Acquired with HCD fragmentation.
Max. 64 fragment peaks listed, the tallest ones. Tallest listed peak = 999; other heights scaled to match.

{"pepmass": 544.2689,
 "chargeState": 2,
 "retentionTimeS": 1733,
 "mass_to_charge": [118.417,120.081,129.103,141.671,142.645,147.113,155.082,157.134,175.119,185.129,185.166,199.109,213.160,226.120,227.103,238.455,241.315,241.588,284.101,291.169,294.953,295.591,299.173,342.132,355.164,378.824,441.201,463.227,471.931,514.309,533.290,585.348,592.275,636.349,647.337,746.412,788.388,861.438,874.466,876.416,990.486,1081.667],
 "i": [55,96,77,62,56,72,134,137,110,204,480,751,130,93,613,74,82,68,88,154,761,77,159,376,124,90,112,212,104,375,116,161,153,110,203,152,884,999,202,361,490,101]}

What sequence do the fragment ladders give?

Neutral mass 1086.523 Da (precursor m/z 544.2689, 2+).

y series, C-terminal end first, starting from the mass of water plus a proton (19.018):
y1 147.113: +128.095 = K
y3 291.169: +144.056 = possibly G + S
y5 533.290: +242.121 = possibly E + L/I, or K + N, or N + Q
y6 647.337: +114.047 = N
y7 746.412: +99.075 = V
y8 861.438: +115.026 = D
y9 990.486: +129.048 = E
Going from the last y ion to the whole peptide (MH+): 97.04 = P

b ladder (N-terminus first), start = proton (1.007):
b2 227.103: +226.096 = possibly E + P
b3 342.132: +115.029 = D
b4 441.201: +99.069 = V

That gives PEDVN{242.121}{144.056}K; these steps do not settle the rest.

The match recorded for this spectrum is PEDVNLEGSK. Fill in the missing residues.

242.121 Da is LE, whose residues add up to 242.127.
144.056 Da is GS, whose residues add up to 144.053.
The whole peptide comes to 1086.519 Da, against 1086.523 measured.

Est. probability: 99%
Labelled peaks: y1 147.113, y3 291.169, y5 533.290, y6 647.337, y7 746.412, y8 861.438, y9 990.486, b2 227.103, b3 342.132, b4 441.201, y1-H2O 129.103, a2 199.109